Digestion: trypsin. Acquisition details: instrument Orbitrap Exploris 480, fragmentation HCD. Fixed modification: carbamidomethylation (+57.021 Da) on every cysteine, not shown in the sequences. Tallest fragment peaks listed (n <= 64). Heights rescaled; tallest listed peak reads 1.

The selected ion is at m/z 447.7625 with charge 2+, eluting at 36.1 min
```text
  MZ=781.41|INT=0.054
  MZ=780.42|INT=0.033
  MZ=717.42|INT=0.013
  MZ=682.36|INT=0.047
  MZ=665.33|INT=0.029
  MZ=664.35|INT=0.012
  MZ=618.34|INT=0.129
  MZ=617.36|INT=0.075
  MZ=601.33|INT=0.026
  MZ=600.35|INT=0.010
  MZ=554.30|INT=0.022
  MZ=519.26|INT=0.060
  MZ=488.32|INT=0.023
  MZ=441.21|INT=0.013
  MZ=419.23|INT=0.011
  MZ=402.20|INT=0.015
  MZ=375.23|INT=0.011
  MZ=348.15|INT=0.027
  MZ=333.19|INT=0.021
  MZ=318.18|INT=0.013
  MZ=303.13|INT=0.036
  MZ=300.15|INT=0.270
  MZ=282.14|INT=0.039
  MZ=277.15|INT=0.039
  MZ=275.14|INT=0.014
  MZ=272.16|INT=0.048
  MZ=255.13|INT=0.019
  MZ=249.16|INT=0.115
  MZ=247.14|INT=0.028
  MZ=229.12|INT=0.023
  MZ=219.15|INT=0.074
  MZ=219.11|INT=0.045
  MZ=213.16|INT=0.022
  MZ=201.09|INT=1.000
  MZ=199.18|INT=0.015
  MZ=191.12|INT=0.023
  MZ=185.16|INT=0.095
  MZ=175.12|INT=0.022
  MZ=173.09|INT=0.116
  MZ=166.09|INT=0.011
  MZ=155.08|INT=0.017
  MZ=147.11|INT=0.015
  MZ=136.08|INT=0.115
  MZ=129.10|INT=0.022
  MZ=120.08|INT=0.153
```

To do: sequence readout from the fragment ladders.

Precursor neutral mass is 893.510 Da (m/z 447.7625, charge state 2+).

In the y series, reading runs from the C-terminus and begins at water plus a proton (19.018):
y1 147.11: +128.09 = K
y3 441.21: +294.10 = a gap consistent with F + M(+15.99), or M + Y
y4 554.30: +113.09 = L/I
y5 682.36: +128.06 = Q
y6 781.41: +99.05 = V
Step from the final y ion to the whole peptide (MH+): 113.11 = L/I

b ions read from the N-terminal end; the starting point is a proton (1.007):
b2 213.16: +212.15 = a gap consistent with L/I + V
b? 601.33: +388.17 = a gap (residues unknown)
MH+ - H2O - last b ion: 275.18 = a gap consistent with F + K

Given the precursor mass, the b ion at 601.33 and the y ion at 441.21 break bonds that are 147.02 apart: M(+15.99)
Given the precursor mass, the b ion at 601.33 and the y ion at 147.11 break bonds that are 147.08 apart: F

Spectrum assigned to IVQLM[Oxidation]FK (calc. 893.504 Da). Telling L from I takes more than these masses.

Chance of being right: 90%
What each peak is:
y1: 147.11
y3: 441.21
y4: 554.30
y5: 682.36
y6: 781.41
b2: 213.16
b5: 601.33
y1-H2O: 129.10
y2-NH3: 277.15
y5-NH3: 665.33
y6-CH4SO: 717.42
a2: 185.16
immonium F: 120.08